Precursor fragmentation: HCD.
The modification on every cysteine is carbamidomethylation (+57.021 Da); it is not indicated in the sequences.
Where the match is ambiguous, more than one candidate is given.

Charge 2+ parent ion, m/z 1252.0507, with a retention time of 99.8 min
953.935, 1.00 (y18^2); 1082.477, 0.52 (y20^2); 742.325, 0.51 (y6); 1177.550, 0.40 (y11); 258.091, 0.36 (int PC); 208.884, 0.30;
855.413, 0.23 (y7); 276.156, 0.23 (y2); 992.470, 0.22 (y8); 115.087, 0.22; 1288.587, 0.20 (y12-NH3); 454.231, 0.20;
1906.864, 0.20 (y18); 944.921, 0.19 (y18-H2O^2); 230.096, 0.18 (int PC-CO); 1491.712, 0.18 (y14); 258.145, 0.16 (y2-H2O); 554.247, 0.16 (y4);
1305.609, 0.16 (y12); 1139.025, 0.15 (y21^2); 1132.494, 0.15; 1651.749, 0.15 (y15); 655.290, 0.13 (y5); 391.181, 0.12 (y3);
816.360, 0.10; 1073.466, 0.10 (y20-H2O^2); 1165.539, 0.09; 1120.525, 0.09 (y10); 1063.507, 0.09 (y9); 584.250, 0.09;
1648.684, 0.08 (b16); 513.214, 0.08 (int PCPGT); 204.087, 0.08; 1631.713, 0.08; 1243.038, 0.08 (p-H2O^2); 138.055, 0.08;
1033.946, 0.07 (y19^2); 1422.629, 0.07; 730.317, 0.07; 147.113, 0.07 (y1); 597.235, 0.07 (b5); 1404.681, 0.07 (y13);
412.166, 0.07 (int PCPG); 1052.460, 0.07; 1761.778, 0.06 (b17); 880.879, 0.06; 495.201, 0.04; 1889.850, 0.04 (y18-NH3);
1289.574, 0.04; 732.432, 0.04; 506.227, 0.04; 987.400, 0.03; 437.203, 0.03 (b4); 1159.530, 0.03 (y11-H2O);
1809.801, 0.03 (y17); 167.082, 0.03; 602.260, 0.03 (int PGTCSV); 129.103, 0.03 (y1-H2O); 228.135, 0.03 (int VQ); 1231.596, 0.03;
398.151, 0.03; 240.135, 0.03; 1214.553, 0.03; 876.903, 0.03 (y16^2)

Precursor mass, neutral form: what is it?
2502.087 Da = 2 × (m/z − 1.00728).

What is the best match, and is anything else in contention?
(pyro)-QDLPCPGTCSVQGGAHISTYDEK
Posterior probability: 99%
Close rivals: nothing close

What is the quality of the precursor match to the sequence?
The calculated m/z is 1252.0468, so the error is +3.1 ppm.